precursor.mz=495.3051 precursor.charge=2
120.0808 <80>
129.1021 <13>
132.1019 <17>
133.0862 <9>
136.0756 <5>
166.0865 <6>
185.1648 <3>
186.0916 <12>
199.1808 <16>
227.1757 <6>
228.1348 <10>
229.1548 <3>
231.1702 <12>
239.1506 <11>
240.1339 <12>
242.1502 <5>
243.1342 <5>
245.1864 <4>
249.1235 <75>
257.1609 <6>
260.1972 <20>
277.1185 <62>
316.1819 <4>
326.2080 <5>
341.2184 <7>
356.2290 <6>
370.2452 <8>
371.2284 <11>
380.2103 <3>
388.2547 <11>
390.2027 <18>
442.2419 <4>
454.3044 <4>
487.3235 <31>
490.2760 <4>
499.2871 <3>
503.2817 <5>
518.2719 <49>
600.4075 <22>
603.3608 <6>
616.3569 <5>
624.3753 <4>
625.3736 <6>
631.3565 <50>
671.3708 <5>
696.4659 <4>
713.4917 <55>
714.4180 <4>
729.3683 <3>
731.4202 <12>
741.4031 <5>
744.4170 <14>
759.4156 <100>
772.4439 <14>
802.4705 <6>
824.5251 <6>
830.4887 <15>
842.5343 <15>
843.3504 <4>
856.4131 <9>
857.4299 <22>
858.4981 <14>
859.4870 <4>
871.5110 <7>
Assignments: y(1)+ +L at 132.10; y(2)+ +K at 260.20; y(3)+ +Q at 388.25; y(4)+ +V at 487.32; y(5)+ +I at 600.41; y(6)+ +L at 713.49; y(7)+ +E at 842.53; b(2)+ +FE at 277.12; b(3)+ +L at 390.20; b(4)+ +I at 503.28; y(3)-H2O+ at 370.25; y(3)-NH3+ at 371.23; y(6)-NH3+ at 696.47; y(7)-H2O+ at 824.53; a(2)+ at 249.12; int. LI-CO at 199.18; int. LI at 227.18; int. VQ at 228.13; int. EL at 243.13; int. QK at 257.16; int. IVQ at 341.22; int. VQK at 356.23; int. LIVQ at 454.30; imm. F at 120.08
Putative peptide: FELIVQKL (prob. 99%)
Modified residues: none; Molecular formula: C48H80N10O12; Monoisotopic mass: 988.5957 Da; Matched intensity: 51%

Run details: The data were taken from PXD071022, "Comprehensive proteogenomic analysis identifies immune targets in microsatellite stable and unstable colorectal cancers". The sample is from Homo sapiens. Digestion enzyme: none used. Analysis was carried out on Orbitrap Ascend.